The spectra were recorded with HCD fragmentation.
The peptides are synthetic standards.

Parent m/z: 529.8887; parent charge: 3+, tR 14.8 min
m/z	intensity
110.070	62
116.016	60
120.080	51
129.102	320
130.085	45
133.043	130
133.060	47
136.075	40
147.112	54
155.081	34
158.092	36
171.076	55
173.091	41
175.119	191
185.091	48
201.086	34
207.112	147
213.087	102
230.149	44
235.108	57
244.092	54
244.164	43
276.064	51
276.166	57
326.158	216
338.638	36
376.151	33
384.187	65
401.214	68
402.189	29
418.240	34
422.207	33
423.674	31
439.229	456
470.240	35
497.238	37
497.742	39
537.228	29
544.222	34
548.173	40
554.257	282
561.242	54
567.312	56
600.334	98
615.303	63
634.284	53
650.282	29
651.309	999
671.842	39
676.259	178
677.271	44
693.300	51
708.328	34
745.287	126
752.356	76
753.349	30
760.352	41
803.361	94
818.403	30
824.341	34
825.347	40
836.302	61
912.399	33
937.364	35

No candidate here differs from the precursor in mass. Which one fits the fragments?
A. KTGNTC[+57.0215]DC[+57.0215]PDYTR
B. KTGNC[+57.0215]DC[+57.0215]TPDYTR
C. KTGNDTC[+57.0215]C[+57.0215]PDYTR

B, KTGNC[+57.0215]DC[+57.0215]TPDYTR.

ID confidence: firm
Interpreted peaks: y1+ = 175.119; y2+ = 276.166; y3+ = 439.229; y4+ = 554.257; y5+ = 651.309; y5++ = 326.158; y6+ = 752.356; b2+ = 230.149; b4+ = 401.214; b5+ = 561.242; b6++ = 338.638; b7+ = 836.302; y1-NH3+ = 158.092; y3-NH3+ = 422.207; y4-NH3+ = 537.228; y5-NH3+ = 634.284; b4-NH3+ = 384.187; b5-NH3+ = 544.222; internal PD-CO = 185.091; internal PD = 213.087; internal C[+57.0215]D = 276.064; internal PDY = 376.151; imm C(cam) = 133.043; imm Y = 136.075